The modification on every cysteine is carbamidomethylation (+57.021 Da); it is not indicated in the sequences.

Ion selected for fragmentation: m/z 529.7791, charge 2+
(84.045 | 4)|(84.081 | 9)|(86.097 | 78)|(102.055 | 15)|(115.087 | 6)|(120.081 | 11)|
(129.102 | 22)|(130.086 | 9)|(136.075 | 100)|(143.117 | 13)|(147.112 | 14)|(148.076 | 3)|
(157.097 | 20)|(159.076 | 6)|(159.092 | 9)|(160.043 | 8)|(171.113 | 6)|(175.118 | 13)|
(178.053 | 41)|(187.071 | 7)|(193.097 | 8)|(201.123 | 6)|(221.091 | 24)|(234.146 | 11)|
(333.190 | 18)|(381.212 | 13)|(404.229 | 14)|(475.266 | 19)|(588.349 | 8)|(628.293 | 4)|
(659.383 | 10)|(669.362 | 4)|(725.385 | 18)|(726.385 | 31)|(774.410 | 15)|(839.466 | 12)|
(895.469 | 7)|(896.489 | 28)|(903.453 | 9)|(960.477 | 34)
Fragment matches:
K-NH3 immonium: 84.08
L/I immonium: 86.10
F immonium: 120.08
y(1)-H2O: 129.10
y(1)-NH3: 130.09
Y immonium: 136.08
internal GL-CO: 143.12
y(1): 147.11
internal GL: 171.11
a(2): 193.10
internal TV: 201.12
b(2): 221.09
y(2): 234.15
y(3): 381.21
y(7): 725.39
Best hit: YGLGSTVFSK
Confidence: 0.99
PTMs: none
Monoisotopic mass: 1057.5444 Da
Precursor mass error: -0.7 ppm
Share of listed intensity explained: 50%
Cleavages seen: 5 of 9
Protein match: Aldehyde dehydrogenase (RAM_46430, A0A9R0P7V0)
Protein positions: 397-406
Species: Amycolatopsis mediterranei
Order not shown by the fragments: Y1-G2, G4-V7
Further peaks fit a co-eluting peptide: VGEDALAAWK, charge 2, m/z 530.28; its peaks: b(2) 157.10, y(2) 333.19, y(3) 404.23, y(4) 475.27, y(5) 588.35, y(6) 659.38, y(7) 774.41, y(8) 903.45, y(9) 960.48

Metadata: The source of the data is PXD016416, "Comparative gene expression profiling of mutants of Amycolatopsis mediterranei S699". This one is from Amycolatopsis mediterranei S699. Sample conditions: material: cells. Digest: trypsin. Mass spectrometer used: Q Exactive.